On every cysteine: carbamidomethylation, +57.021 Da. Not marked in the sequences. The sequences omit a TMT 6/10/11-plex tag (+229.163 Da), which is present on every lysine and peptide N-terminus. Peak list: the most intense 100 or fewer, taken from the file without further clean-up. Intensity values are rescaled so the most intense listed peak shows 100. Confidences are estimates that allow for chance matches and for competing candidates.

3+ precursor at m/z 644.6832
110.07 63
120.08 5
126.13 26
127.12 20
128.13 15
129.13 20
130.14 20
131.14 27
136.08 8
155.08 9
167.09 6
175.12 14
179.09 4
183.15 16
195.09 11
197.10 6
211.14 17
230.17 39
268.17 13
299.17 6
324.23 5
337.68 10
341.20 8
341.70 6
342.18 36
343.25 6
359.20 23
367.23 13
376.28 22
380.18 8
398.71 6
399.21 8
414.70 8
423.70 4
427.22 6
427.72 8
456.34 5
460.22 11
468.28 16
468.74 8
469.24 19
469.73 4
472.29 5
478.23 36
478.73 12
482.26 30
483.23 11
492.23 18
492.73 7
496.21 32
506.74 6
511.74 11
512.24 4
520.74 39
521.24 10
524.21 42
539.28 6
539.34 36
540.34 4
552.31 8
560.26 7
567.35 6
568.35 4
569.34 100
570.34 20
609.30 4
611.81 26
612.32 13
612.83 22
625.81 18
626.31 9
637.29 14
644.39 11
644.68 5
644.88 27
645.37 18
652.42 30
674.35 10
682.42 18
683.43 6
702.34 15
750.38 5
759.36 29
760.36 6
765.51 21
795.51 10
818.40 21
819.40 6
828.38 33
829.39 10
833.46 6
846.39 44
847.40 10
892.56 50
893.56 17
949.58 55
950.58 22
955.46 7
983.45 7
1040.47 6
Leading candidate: HDGYGSHGPLLPLPSR
Confidence: near certain, 99%
Other possibilities: none
PTMs: only the fixed ones; Precursor mass error: +3.2 ppm; Bonds covered: 14 of 15; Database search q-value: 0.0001; Neutral mass: 1931.028 Da; Order not shown by the fragments: P14-S15
Peak assignments:
  569.34 y5
  110.07 imm(H)
  949.58 y9
  892.56 y8
  846.39 b6
  520.74 b8++
  230.17 cleaved tag
  342.18 y3-NH3
  828.38 b6-H2O
  482.26 b2
  759.36 b5
  131.14 tag reporter
  126.13 tag reporter
  359.20 y3
  950.58 y9 isotope
  818.40 a6
  127.12 tag reporter
  130.14 tag reporter
  129.13 tag reporter
  570.34 y5 isotope
  625.81 b10++
  682.42 y6
  492.23 b7++
  211.14 internal PL
  893.56 y8 isotope
  183.15 internal PL-CO
  702.34 b4
  128.13 tag reporter
  175.12 y1
  268.17 internal GPL
  367.23 b1
  511.74 b8-H2O++
  195.09 internal HG
  483.23 b7-H2O++
  847.40 b6 isotope
  795.51 y7
  674.35 a4
  521.24 b8++ isotope
  829.39 b6-H2O isotope
  626.31 b10++ isotope
  155.08 internal GP
  552.31 y5-NH3
  380.18 b5++
  414.70 b6-H2O++
  136.08 imm(Y)
  341.20 y3-H2O
  492.73 b7++ isotope
  955.46 a7
  983.45 b7
  560.26 b9-H2O++
  539.28 b3
  760.36 b5 isotope
  1040.47 b8
  819.40 a6 isotope
  167.09 internal HG-CO
  683.43 y6 isotope
  644.68 parent+++
  472.29 y4
  324.23 internal PLL
  423.70 b6++
  512.24 b8-H2O++ isotope

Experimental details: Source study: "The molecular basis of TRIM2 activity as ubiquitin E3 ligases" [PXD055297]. Species listed for the study: Homo sapiens and Mus musculus. Sample conditions: method: TMT isobaric labelling, high pH reversed-phase fractionation, nanoLC-MS/MS DDA; fraction: fraction 11. The proteins had been digested by trypsin. Which fragmentation method? HCD.